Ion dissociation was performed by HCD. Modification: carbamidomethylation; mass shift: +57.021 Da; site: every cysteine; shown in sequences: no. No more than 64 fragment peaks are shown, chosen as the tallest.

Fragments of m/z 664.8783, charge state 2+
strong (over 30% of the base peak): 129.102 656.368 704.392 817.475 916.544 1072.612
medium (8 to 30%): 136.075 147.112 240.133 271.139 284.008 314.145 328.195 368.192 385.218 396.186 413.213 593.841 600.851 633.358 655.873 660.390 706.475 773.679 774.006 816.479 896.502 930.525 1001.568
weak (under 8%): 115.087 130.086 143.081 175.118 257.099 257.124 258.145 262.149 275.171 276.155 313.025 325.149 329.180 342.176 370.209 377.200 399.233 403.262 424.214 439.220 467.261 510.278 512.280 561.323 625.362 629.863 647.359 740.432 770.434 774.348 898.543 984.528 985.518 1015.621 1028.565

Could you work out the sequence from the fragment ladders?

Precursor: m/z 664.8783; charge: 2+; neutral mass: 1327.742 Da.

y ladder (C-terminus first), start = water + proton (19.018):
y2 275.171: +256.153 = a gap that could be K + Q
y3 403.262: +128.091 = K
y5 633.358: +230.096 = a gap that could be E + T, or M + V
y6 704.392: +71.034 = A
y7 817.475: +113.083 = L/I
y8 916.544: +99.069 = V
y9 1015.621: +99.077 = V
From the last y ion to the intact peptide (MH+): 313.13 = a gap that this step does not resolve

b series, read from the N-terminus, starting from a proton (1.007):
b2 143.081: +142.074 = a gap consistent with A + A
b3 257.124: +114.043 = N
b4 314.145: +57.021 = G
b5 413.213: +99.068 = V
b6 512.280: +99.067 = V
b7 625.362: +113.082 = L/I

So far the sequence reads (142.074 Da)NGVVLA(230.096 Da)K(256.153 Da), with masses in place of the unread parts. L is written for L/I.

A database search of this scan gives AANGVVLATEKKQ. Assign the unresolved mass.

Gap 142.074 -> AA (142.074)
Gap 230.096 -> TE (230.090)
Gap 256.153 -> KQ (256.154)
Calculated mass 1327.746 Da; observed 1327.742 Da.

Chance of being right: 0.99
Ion assignments: y(2) 275.171 | y(3) 403.262 | y(5) 633.358 | y(6) 704.392 | y(7) 817.475 | y(8) 916.544 | y(9) 1015.621 | y(11)++ 593.841 | b(2) 143.081 | b(3) 257.124 | b(4) 314.145 | b(5) 413.213 | b(6) 512.280 | b(7) 625.362 | y(2)-NH3 258.145 | b(5)-NH3 396.186 | a(2) 115.087 | a(5) 385.218 | precursor-H2O++ 655.873 | precursor-NH3++ 656.368 | NGV internal 271.139 | ANGV internal 342.176 | NGVV internal 370.209